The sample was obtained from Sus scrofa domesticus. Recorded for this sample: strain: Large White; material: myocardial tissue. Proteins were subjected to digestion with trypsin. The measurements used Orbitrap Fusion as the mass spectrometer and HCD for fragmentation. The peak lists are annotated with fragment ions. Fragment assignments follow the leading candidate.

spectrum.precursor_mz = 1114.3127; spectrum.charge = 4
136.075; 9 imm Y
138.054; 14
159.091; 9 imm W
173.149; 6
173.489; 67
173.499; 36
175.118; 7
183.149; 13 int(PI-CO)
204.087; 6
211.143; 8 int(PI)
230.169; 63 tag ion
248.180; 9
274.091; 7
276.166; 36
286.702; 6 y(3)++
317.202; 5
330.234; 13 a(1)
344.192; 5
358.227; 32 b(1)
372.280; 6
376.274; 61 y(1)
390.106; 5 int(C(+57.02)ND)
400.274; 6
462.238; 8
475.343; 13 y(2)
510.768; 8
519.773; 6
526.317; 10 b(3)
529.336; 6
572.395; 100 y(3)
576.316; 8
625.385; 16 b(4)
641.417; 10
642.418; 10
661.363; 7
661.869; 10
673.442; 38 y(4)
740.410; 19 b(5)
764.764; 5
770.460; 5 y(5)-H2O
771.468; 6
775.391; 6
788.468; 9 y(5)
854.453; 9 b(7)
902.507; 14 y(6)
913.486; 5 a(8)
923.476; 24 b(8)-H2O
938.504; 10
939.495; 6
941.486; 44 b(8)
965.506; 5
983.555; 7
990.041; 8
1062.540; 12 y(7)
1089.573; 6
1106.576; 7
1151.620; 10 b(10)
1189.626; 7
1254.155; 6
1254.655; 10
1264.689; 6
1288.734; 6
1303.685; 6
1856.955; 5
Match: (+229.16)-QPAVDGGSPILGYFIDK(+229.16)C(+57.02)EVGTNNWSQC(+57.02)NDTPVK(+229.16) (confidence 90%)
Mods: a TMT 6/10/11-plex tag on the N-terminus, a TMT 6/10/11-plex tag on K17, carbamidomethylation on C18, carbamidomethylation on C28 and a TMT 6/10/11-plex tag on K34
Calculated mass: 4453.2291 Da
Matched intensity: 58%
Cleavages seen: 14 of 33
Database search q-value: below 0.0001
Observed mass: 4453.222 Da
Order not shown by the fragments: P2-A3, P9-I10, L11-Q27